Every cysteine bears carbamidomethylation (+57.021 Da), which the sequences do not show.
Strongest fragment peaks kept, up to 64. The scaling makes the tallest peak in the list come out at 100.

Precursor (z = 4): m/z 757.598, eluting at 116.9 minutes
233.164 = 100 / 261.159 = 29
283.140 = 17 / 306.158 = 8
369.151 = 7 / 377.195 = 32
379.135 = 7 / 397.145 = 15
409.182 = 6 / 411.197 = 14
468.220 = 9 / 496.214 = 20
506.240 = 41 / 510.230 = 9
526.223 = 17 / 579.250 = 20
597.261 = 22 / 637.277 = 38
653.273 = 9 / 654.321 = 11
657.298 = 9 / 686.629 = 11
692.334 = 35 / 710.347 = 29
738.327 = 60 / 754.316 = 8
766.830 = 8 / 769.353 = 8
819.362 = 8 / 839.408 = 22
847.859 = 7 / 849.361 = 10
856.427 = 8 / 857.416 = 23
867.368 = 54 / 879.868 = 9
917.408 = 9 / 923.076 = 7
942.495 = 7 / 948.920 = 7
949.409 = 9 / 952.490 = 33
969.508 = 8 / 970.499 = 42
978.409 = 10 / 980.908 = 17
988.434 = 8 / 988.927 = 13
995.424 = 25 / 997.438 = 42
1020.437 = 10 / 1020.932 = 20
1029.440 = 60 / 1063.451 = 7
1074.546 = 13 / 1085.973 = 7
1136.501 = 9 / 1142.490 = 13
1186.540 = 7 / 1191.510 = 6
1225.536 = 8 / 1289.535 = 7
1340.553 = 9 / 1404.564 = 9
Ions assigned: y2 at 306.16, y3 at 377.20, y4 at 506.24, y5 at 637.28, y6 at 738.33, y7 at 867.37, y8 at 995.42, y9 at 1142.49, y10 at 1289.54, y11 at 1404.56, y12^2 at 766.83, y16^2 at 980.91, y17^2 at 1029.44, y17^3 at 686.63, y18^2 at 1085.97, y19^2 at 1136.50, y24^3 at 923.08, b2 at 261.16, b6 at 657.30, b8 at 857.42, b9 at 970.50, y7-H2O at 849.36, y8-NH3 at 978.41, y10-CH4SO at 1225.54, y11-CH4SO at 1340.55, y14-NH3^2 at 879.87, y17-CH4SO^2 at 997.44, y17-H2O^2 at 1020.44, y17-NH3^2 at 1020.93, b8-H2O at 839.41, b9-H2O at 952.49, a2 at 233.16, PGQ internal at 283.14, SN[+0.9840]GH internal at 397.15, N[+0.9840]GHV internal at 409.18, PGQQ internal at 411.20, PGQQD internal at 526.22, PGQQDK internal at 654.32
Leading candidate: FLSN[+0.9840]GHVTIPGQQDKDM[+15.9949]FQETMEAMR
Posterior probability: 0.95
Also possible: nothing close
Formula: C128H199N35O44S3
Calculated mass: 3026.3572 Da
Explained intensity: 74%
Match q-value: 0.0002
Residues whose order the peaks leave open: F1-L2, S3-H6, G11-D14, M25-R26

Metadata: Source species: Mus musculus. Sample conditions: strain: Pkd1 flox/flox; Pax8rtTA; TetOCre; material: primary kidney cell culture; extract: anti-Anks3 immunoprecipitate, 75 kDa gel band. Proteins were digested with trypsin. Tandem mass spectra were obtained on Q Exactive Plus.